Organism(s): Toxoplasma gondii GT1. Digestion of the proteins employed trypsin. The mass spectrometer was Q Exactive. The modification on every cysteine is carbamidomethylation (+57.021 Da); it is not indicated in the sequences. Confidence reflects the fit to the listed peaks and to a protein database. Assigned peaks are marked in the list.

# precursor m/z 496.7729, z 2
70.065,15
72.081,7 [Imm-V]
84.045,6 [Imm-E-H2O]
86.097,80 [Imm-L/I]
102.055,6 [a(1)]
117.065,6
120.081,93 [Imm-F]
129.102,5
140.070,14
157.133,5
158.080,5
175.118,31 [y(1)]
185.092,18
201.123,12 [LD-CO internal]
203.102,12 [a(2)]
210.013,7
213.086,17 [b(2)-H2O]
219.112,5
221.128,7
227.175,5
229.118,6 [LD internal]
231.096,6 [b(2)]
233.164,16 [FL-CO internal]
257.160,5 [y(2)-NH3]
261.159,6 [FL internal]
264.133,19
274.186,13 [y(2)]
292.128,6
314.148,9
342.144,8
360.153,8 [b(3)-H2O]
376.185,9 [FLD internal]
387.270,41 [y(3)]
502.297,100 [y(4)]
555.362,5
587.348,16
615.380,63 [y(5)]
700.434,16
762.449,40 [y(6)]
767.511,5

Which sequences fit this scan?
ETFLDLVR
Estimated confidence: 99%

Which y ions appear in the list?
y1, y2, y3, y4, y5 and y6.

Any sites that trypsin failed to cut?
Count: 0.

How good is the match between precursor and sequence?
Expected m/z 496.7742; deviation -2.6 ppm.